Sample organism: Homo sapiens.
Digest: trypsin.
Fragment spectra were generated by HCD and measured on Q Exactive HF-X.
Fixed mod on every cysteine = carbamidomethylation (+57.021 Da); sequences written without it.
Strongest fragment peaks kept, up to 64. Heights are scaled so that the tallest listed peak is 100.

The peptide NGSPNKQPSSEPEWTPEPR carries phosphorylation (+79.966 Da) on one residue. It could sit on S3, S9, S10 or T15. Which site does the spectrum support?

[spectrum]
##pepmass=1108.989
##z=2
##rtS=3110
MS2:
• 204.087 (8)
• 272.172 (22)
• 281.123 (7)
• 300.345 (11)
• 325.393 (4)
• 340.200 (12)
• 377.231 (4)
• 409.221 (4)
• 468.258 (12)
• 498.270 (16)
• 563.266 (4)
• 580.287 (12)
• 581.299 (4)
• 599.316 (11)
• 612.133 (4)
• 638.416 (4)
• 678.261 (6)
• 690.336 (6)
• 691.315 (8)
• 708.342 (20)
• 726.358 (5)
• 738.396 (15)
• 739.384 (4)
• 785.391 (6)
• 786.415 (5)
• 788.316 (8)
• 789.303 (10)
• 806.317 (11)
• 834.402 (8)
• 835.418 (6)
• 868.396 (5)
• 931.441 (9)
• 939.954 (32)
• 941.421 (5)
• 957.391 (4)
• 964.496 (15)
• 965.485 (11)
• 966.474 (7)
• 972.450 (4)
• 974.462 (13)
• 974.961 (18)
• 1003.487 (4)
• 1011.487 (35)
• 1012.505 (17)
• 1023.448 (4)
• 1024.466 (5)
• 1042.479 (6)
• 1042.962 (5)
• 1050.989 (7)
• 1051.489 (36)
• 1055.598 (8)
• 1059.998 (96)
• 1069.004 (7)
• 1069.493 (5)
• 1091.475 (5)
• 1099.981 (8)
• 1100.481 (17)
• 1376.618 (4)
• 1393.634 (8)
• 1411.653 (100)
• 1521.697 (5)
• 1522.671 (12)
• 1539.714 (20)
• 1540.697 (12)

It is S3, and not S9, that fits y16++ at 939.954, y12 at 1411.653 and y13 at 1539.714. Checked against y16++ at 939.954, y12 at 1411.653 and y13 at 1539.714: S3 fits, no fit for S10. The signal assigned to y16++ at 939.954, y8 at 1011.487 and y12 at 1411.653 is compatible with S3 and not with T15. Site: S3. Peptide: NGS[Phospho]PNKQPSSEPEWTPEPR.

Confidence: 99%
Fragment annotation: y2 272.172; int. PNK 340.200; int. PNKQ 468.258; y4 498.270; b6-H3PO4 580.287; y5-H2O 581.299; y5 599.316; b6 678.261; b7-H3PO4 708.342; y6 785.391; b7-H2O 788.316; b7-NH3 789.303; b7 806.317; y14++ 834.402; y16-NH3++ 931.441; y16++ 939.954; y17-H3PO4++ 974.462; y17-H3PO4++ iso1 974.961; y8 1011.487; y17++ 1023.448; y18-H2O++ 1042.962; parent-H3PO4++ 1059.998; parent-H2O++ 1099.981; parent-NH3++ 1100.481; y12-H2O 1393.634; y12 1411.653; y13-H2O 1521.697; y13-NH3 1522.671; y13 1539.714